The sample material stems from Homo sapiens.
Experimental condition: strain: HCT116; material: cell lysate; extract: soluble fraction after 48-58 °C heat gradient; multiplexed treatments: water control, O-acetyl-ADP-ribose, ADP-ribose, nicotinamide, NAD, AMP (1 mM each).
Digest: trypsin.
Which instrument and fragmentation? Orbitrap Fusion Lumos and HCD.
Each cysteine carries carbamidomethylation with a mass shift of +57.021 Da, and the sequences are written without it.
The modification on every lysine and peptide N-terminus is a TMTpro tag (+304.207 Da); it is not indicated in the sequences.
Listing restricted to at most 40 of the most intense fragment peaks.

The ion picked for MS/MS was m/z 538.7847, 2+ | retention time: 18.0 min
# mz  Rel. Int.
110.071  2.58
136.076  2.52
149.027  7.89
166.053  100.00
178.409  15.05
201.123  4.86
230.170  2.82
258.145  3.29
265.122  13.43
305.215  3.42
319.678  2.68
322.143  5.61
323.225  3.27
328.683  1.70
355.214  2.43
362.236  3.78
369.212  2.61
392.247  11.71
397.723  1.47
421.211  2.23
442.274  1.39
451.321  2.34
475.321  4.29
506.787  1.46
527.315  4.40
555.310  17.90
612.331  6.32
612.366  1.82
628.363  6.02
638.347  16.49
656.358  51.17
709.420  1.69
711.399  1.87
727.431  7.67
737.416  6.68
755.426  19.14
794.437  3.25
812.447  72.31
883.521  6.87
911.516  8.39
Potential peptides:
#1 SYTVGVM(ox): very high
Modified residues: oxidation on M7 | Calculated monoisotopic mass: 1075.5544 Da | Bond coverage: 6 of 6 | Source protein: Serpin H1 (SERPINH1, P50454) | Taxon: Homo sapiens
Fragment assignments: 136.076 is imm Y; 166.053 is y1; 201.123 is y2-CH4SO; 258.145 is y3-CH4SO; 265.122 is y2; 305.215 is intact tag; 322.143 is y3; 392.247 is b1; 421.211 is y4; 506.787 is prec-CH4SO^2; 527.315 is a2; 555.310 is b2; 628.363 is a3; 638.347 is b3-H2O; 656.358 is b3; 727.431 is a4; 737.416 is b4-H2O; 755.426 is b4; 794.437 is b5-H2O; 812.447 is b5; 883.521 is a6; 911.516 is b6